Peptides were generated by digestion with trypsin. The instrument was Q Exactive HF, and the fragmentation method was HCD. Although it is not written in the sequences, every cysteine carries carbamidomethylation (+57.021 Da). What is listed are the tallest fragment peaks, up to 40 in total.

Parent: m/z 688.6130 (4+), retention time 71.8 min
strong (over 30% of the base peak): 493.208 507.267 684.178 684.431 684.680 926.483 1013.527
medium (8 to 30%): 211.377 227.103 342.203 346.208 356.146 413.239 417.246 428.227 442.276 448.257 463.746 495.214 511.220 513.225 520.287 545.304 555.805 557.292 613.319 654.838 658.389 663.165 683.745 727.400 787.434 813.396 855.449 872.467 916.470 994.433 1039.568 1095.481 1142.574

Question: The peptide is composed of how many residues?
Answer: It contains 26 residues.

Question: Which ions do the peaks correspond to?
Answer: int(EP) 227.103 | y3 346.208 | int(EPE) 356.146 | b4 413.239 | y4 417.246 | y9^2 507.267 | y5 545.304 | b6 613.319 | y6 658.389 | y7 787.434 | b8 855.449 | y8 916.470 | b9 926.483 | y9 1013.527 | b10 1039.568 | y10 1142.574

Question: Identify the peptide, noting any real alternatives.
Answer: IPTTAELEAIASELGIEPEEIQAAQK (99%)